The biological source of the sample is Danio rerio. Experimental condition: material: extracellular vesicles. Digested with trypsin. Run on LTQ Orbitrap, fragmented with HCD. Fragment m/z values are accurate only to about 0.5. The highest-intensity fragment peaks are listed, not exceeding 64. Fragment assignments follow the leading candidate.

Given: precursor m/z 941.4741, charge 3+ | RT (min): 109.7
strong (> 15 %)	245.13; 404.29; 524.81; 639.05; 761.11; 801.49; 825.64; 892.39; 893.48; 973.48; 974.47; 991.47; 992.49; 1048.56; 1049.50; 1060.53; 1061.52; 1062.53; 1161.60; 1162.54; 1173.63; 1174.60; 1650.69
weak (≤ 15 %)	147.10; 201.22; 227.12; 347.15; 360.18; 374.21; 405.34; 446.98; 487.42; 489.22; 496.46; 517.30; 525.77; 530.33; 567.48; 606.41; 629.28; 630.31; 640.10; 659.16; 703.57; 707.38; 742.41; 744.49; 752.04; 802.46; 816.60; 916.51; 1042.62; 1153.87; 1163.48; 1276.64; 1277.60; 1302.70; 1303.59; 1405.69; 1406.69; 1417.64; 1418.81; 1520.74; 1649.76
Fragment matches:
147.10 y1
227.12 b2
347.15 y3
404.29 y4
405.34 y4 13C
446.98 b8^2
496.46 b9^2
517.30 y5
524.81 b10^2
606.41 b5
630.31 y6
639.05 b12^2
703.57 b13^2
707.38 b6
744.49 y7
752.04 b14-H2O^2
761.11 b14^2
801.49 y8
825.64 b15^2
892.39 b8
893.48 b8 13C
916.51 y9
973.48 y10
991.47 b9
992.49 b9 13C
1042.62 y11-H2O
1048.56 b10
1049.50 b10 13C
1060.53 y11
1061.52 y11 13C
1153.87 b22^2
1161.60 b11
1162.54 b11 13C
1173.63 y12
1276.64 b12
1302.70 y13
1405.69 b13
1406.69 b13 13C
1417.64 y14
1418.81 y14 13C
1520.74 b14
1649.76 b15
Best hit: [Delta:H(2)C(2)]-ISLEHTGQVGLDEDEISGDGNLLGSIK - 50%; alternatively anything else - 50%